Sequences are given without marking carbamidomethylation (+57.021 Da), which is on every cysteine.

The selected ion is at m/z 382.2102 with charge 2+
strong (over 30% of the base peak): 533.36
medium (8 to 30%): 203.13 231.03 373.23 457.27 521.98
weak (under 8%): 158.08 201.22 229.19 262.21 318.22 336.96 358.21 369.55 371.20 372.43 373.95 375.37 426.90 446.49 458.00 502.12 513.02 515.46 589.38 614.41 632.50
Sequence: MVSALSR
ID confidence: 99%
Calculated mass: 762.4058 Da
Share of listed intensity explained: 76%
Bonds covered: 5 of 6
Precursor neutral mass: 762.406 Da
Order taken from the database: S6-R7
Matched peaks:
ion	m/z
y2	262.21
y3	375.37
y4	446.49
y5	533.36
y6	632.50
b2	231.03
y1-NH3	158.08
a2	203.13
p-H2O 2+	373.23

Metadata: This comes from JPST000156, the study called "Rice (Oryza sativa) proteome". The biological material was derived from Oryza sativa. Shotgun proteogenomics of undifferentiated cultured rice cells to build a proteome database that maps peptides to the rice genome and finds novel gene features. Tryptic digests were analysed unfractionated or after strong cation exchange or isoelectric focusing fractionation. Experimental condition: material: undifferentiated cultured cells; extract: tryptic digest. For digestion, trypsin was used. The experiment used LTQ Orbitrap as its mass spectrometer. Fragment masses are of low resolution, good to about 0.5 m/z.